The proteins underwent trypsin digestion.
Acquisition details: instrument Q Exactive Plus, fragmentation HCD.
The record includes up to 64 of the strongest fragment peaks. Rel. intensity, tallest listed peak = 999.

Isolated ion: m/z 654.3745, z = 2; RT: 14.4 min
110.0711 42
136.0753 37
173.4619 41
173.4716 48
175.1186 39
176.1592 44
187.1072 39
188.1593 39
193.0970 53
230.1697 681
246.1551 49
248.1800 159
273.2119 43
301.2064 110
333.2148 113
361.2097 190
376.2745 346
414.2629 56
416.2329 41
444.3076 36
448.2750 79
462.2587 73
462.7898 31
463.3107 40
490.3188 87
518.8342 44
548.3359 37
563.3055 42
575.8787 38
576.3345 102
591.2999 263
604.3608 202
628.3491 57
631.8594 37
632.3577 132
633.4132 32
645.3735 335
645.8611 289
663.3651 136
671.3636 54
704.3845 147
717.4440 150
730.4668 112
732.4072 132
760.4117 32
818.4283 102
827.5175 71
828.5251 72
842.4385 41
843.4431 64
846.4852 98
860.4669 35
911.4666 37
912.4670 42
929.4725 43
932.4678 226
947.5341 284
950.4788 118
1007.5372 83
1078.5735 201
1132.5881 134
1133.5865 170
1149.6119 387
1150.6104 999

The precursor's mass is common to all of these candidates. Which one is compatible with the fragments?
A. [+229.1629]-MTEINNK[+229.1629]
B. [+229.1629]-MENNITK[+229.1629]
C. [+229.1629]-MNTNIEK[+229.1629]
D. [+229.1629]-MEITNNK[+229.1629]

A, which is [+229.1629]-MTEINNK[+229.1629]. A count of matched b and y ions gives 12 for A, 4 for B, 4 for C and 8 for D.

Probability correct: 99%
Identified fragments:
mz,ion
376.2745,y1
490.3188,y2
604.3608,y3
717.4440,y4
846.4852,y5
947.5341,y6
361.2097,b1
462.2587,b2
591.2999,b3
704.3845,b4
818.4283,b5
932.4678,b6
333.2148,a1
563.3055,a3
645.8611,prec-NH3^2+
230.1697,tag ion